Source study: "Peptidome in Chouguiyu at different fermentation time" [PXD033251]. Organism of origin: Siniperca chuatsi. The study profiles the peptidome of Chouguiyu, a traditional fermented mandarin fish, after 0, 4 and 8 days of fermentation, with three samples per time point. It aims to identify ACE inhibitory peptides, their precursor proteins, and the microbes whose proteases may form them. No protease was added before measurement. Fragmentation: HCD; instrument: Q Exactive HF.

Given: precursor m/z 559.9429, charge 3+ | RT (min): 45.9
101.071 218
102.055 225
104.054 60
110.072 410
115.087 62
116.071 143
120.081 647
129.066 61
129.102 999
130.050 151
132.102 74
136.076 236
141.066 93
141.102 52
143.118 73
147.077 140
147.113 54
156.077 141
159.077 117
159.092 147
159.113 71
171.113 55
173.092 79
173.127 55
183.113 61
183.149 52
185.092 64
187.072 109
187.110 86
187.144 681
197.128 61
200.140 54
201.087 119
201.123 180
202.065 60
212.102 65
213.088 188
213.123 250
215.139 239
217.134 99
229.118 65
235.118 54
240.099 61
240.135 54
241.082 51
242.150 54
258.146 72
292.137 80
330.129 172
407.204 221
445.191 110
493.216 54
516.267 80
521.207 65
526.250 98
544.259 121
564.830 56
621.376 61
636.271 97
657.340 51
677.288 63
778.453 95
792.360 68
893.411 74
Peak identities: 116.071 y1, 407.204 y4, 636.271 y6, 792.360 y8, 893.411 y9, 215.139 b2, 445.191 b4, 544.259 b5, 657.340 b6, 235.118 y2-H2O, 292.137 y3-H2O, 197.128 b2-H2O, 526.250 b5-H2O, 187.144 a2, 516.267 a5, 240.135 internal TGV-H2O, 258.146 internal TGV, 330.129 internal DDV, 101.071 Q immonium, 110.072 H immonium
ID: TLDDVIQTGVDNPGHP
Match confidence: secure
Molecular formula: C71H112N20O27; Monoisotopic mass: 1676.8006 Da; Precursor mass error: +3.7 ppm; Share of listed intensity explained: 36%; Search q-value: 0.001; Observed mass: 1676.807 Da